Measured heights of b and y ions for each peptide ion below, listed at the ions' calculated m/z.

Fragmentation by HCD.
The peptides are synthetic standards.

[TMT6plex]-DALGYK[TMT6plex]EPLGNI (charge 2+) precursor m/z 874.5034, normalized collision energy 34
[246.145, 3] y2+
[303.166, 3] y3+
[345.197, 62] b1+
[416.234, 48] b2+
[513.303, 24] y5+
[529.318, 36] b3+
[553.834, 32] b6++
[586.340, 20] b4+
[610.348, 1] y9++
[618.355, 100] b7++
[642.346, 2] y6+
[666.882, 28] b8++
[723.424, 53] b9++
[749.403, 15] b5+
[751.935, 27] b10++
[808.956, 50] b11++
[999.604, 8] y7+
[1106.661, 7] b6+
[1162.667, 4] y8+
[1219.688, 13] y9+
[1235.704, 12] b7+
[1332.756, 5] b8+
[1403.810, 8] y11+

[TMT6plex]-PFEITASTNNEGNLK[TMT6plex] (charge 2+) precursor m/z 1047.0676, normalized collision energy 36
[376.276, 80] y1+
[474.291, 25] b2+
[489.360, 27] y2+
[603.334, 100] b3+
[660.424, 35] y4+
[716.418, 45] b4+
[789.467, 18] y5+
[817.466, 33] b5+
[888.503, 27] b6+
[903.510, 12] y6+
[975.535, 18] b7+
[1017.553, 14] y7+
[1118.600, 6] y8+
[1205.632, 14] y9+
[1276.669, 10] y10+
[1304.668, 4] b10+
[1377.717, 10] y11+
[1490.801, 6] y12+

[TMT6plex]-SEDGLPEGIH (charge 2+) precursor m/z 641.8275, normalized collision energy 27
[156.077, 100] y1+
[269.161, 6] y2+
[317.202, 2] b1+
[326.182, 15] y3+
[446.245, 2] b2+
[552.278, 26] y5+
[561.272, 17] b3+
[618.293, 6] b4+
[722.383, 8] y7+
[731.377, 50] b5+
[957.473, 13] b7+
[1014.494, 21] b8+
[1127.578, 49] b9+

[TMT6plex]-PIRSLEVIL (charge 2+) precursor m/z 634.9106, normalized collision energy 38
[132.102, 6] y1+
[245.186, 12] y2+
[342.224, 4] b4++
[398.766, 4] b5++
[440.307, 2] b2+
[463.287, 100] b6++
[512.821, 74] b7++
[569.363, 48] b8++
[596.408, 1] b3+
[796.524, 2] b5+
[829.514, 1] y7+
[925.567, 30] b6+
[1024.635, 23] b7+
[1137.719, 3] b8+

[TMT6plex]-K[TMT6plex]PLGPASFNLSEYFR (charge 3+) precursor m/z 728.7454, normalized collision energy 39
[175.119, 56] y1+
[294.218, 87] b1++
[322.187, 12] y2+
[342.744, 25] b2++
[399.286, 67] b3++
[427.797, 97] b4++
[476.323, 17] b5++
[485.251, 44] y3+
[511.842, 70] b6++
[555.358, 90] b7++
[587.428, 94] b1+
[614.293, 15] y4+
[628.892, 36] b8++
[665.825, 6] y11++
[684.481, 5] b2+
[685.913, 100] b9++
[694.336, 4] y12++
[701.325, 51] y5+
[742.456, 29] b10++
[785.971, 15] b11++
[797.565, 16] b3+
[799.404, 5] y14++
[814.409, 31] y6+
[850.493, 18] b12++
[854.586, 18] b4+
[928.452, 42] y7+
[932.024, 2] b13++
[1022.676, 5] b6+
[1075.521, 27] y8+
[1109.708, 5] b7+
[1162.553, 39] y9+
[1233.590, 21] y10+
[1330.643, 27] y11+
[1387.664, 37] y12+
[1500.748, 7] y13+
[1597.801, 57] y14+

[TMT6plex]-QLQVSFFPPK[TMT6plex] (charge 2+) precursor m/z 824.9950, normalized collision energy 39
[358.229, 61] b1+
[376.276, 69] y1+
[471.313, 30] b2+
[473.328, 34] y2+
[570.381, 100] y3+
[599.371, 48] b3+
[698.440, 19] b4+
[717.450, 14] y4+
[785.472, 20] b5+
[864.518, 2] y5+
[932.540, 14] b6+
[951.550, 5] y6+
[1050.619, 3] y7+
[1079.609, 13] b7+
[1178.677, 1] y8+
[1291.761, 1] y9+

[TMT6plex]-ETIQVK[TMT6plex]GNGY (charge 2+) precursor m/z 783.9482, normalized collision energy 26
[359.213, 67] b1+
[460.260, 40] b2+
[573.345, 51] b3+
[579.368, 100] b6++
[607.879, 30] b7++
[664.901, 84] b8++
[693.411, 68] b9++
[701.403, 79] b4+
[767.425, 92] y5+
[800.472, 61] b5+
[866.493, 56] y6+
[994.552, 66] y7+
[1107.636, 33] y8+
[1208.684, 76] y9+

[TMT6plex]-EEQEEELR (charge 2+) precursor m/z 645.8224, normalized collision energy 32
[175.119, 41] y1+
[288.203, 97] y2+
[359.213, 14] b1+
[417.246, 18] y3+
[488.255, 16] b2+
[546.288, 20] y4+
[616.314, 13] b3+
[675.331, 4] y5+
[745.357, 30] b4+
[803.389, 13] y6+
[874.399, 38] b5+
[932.432, 16] y7+
[1003.442, 100] b6+
[1116.526, 22] b7+

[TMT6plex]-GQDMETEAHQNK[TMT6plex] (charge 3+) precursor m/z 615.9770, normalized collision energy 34
[287.192, 2] b1+
[309.692, 3] y3++
[376.276, 24] y1+
[378.222, 69] y4++
[413.740, 31] y5++
[415.250, 4] b2+
[478.262, 6] y6++
[490.319, 86] y2+
[528.785, 12] y7++
[530.277, 40] b3+
[614.777, 28] b9++
[618.377, 100] y3+
[658.827, 13] y9++
[661.318, 18] b4+
[678.806, 25] b10++
[716.340, 2] y10++
[735.828, 5] b11++
[755.436, 29] y4+
[790.360, 35] b5+
[826.473, 8] y5+
[891.408, 17] b6+
[955.516, 3] y6+
[1020.451, 43] b7+
[1056.564, 3] y7+
[1091.488, 62] b8+
[1228.547, 4] b9+

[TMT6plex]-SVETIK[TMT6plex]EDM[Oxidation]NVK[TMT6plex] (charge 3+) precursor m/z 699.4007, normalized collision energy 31
[317.202, 12] b1+
[376.276, 26] y1+
[416.271, 6] b2+
[475.344, 7] y2+
[545.313, 8] b3+
[558.855, 15] b6++
[589.387, 7] y3+
[623.376, 17] b7++
[646.361, 15] b4+
[669.379, 15] y7++
[680.890, 100] b8++
[736.422, 21] y4+
[759.445, 8] b5+
[776.444, 7] y9++
[840.966, 7] y10++
[851.449, 8] y5+
[860.963, 9] b11++
[890.500, 5] y11++

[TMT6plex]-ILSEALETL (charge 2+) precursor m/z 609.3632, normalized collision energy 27
[132.102, 15] y1+
[233.150, 100] y2+
[343.254, 3] b1+
[362.192, 7] y3+
[456.338, 5] b2+
[475.276, 1] y4+
[543.370, 3] b3+
[672.413, 25] b4+
[743.450, 100] b5+
[856.534, 69] b6+
[985.577, 76] b7+
[1086.624, 4] b8+

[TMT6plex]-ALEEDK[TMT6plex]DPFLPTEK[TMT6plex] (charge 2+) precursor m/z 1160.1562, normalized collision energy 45
[301.207, 92] b1+
[376.276, 61] y1+
[414.291, 45] b2+
[505.318, 25] y2+
[543.334, 47] b3+
[588.329, 14] y8++
[606.366, 14] y3+
[630.348, 22] b7++
[672.377, 20] b4+
[678.874, 3] b8++
[703.419, 100] y4+
[752.408, 3] b9++
[787.404, 68] b5+
[816.503, 14] y5+
[963.571, 3] y6+
[1060.624, 12] y7+
[1144.661, 9] b6+
[1259.688, 40] b7+
[1503.810, 3] b9+

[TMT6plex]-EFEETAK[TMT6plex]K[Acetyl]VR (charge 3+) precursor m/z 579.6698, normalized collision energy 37
[175.119, 81] y1+
[274.187, 7] y2+
[359.213, 26] b1+
[401.279, 4] y4++
[436.798, 8] y5++
[444.293, 7] y3+
[487.321, 68] y6++
[506.281, 17] b2+
[551.843, 46] y7++
[616.364, 20] y8++
[635.324, 44] b3+
[647.358, 83] b7++
[689.898, 92] y9++
[732.411, 100] b8++
[764.366, 39] b4+
[781.945, 81] b9++
[865.414, 8] b5+
[872.588, 4] y5+
[936.451, 6] b6+
[973.636, 7] y6+
[1102.678, 5] y7+